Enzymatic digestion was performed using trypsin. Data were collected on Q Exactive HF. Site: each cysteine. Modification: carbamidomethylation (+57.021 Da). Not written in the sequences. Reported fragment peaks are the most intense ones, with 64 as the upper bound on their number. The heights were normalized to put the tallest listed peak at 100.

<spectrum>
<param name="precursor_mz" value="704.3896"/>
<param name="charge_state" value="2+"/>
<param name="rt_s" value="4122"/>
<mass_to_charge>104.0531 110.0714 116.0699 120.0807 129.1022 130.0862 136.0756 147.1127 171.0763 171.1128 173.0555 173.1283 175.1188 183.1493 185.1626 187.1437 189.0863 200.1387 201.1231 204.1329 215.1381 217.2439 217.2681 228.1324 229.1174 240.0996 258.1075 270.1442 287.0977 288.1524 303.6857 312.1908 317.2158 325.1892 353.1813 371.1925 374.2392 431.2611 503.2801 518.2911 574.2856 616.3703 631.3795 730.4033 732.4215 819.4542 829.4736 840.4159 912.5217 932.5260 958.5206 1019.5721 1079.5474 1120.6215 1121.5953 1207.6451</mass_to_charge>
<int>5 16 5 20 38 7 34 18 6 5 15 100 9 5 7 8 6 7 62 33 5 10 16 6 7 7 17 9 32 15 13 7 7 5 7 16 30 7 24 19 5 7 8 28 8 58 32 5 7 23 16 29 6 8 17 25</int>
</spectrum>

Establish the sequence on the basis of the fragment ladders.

Neutral mass 1406.765 Da (precursor m/z 704.3896, 2+).

y-ion ladder, read starting at the C-terminus, from H2O plus a proton (19.018):
y1 147.1127: +128.0949 = K
y3 317.2158: +170.1031 = a gap, perhaps A + V, or G + L/I
y4 431.2611: +114.0453 = N
y5 518.2911: +87.0300 = S
y6 631.3795: +113.0884 = L/I
y7 732.4215: +101.0420 = T
y8 819.4542: +87.0327 = S
y9 932.5260: +113.0718 = L/I
y10 1019.5721: +87.0461 = S
y11 1120.6215: +101.0494 = T
y12 1207.6451: +87.0236 = S
Last y ion to MH+: 200.13 = a gap, perhaps L/I + S, or T + V

b series, reading in from the N-terminus, initial value a proton (1.007):
b2 201.1231: +200.1158 = a gap, perhaps L/I + S, or T + V
b3 288.1524: +87.0293 = S

Combined: [200.1158]STSLSTLSN[170.1031]K. These steps give only the mass of each gap. L stands for leucine or isoleucine, which have the same mass.

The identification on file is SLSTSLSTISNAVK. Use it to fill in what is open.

Gap 200.1158 -> SL (200.116)
Gap 170.1031 -> AV (170.106)
The peptide's calculated mass is 1406.762 Da.

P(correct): 99%
Assigned peaks: 129.1022 (y1-H2O); 130.0862 (y1-NH3); 147.1127 (y1); 171.0763 (int. ST-H2O); 171.1128 (int. AV); 173.1283 (a2); 187.1437 (int. TI-CO); 189.0863 (int. ST); 201.1231 (b2); 215.1381 (int. TI); 270.1442 (b3-H2O); 288.1524 (b3); 317.2158 (y3); 371.1925 (b4-H2O); 431.2611 (y4); 518.2911 (y5); 631.3795 (y6); 732.4215 (y7); 819.4542 (y8); 932.5260 (y9); 1019.5721 (y10); 1120.6215 (y11); 1207.6451 (y12)